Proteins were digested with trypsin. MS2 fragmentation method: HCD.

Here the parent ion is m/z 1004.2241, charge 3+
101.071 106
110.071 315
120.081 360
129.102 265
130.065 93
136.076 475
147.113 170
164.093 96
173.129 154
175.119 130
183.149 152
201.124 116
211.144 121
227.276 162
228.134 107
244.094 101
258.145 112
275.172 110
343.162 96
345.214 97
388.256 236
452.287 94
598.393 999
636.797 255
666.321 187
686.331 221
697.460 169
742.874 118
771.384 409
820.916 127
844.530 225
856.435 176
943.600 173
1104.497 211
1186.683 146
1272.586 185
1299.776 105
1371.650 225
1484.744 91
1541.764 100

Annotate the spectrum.
147.11 -> y1 +K, 275.17 -> y2 +Q, 388.26 -> y3 +L, 598.39 -> y5 +PI, 697.46 -> y6 +V, 844.53 -> y7 +F, 943.60 -> y8 +V, 1186.68 -> y10 +NE, 1299.78 -> y11 +L, 666.32 -> b6, 1104.50 -> b10, 1272.59 -> b12 +PA, 636.80 -> b12^2, 1371.65 -> b13 +V, 686.33 -> b13^2, 1484.74 -> b14 +L, 742.87 -> b14^2, 1541.76 -> b15 +G, 771.38 -> b15^2, 820.92 -> b16^2 +V, 856.44 -> b17^2 +A, 129.10 -> y1-H2O, 258.15 -> y2-NH3, 183.15 -> int(PI-CO), 211.14 -> int(PI), 228.13 -> int(LN), 244.09 -> int(NE), 343.16 -> int(NEV), 452.29 -> int(PILQ), 101.07 -> Q immonium, 120.08 -> F immonium, 136.08 -> Y immonium

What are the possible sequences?
STYTGRPPDEPAVLGVALNEVFVPILQK [fairly high]

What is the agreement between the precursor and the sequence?
Error in ppm: +10.9 (calculated m/z 1004.2131).

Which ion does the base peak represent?
The ion observed at m/z 598.393 is y5. It represents the last 5 residues (PILQK), charge 1+.

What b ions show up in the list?
b6, b10, b12, b13, b14, b15, b16 and b17.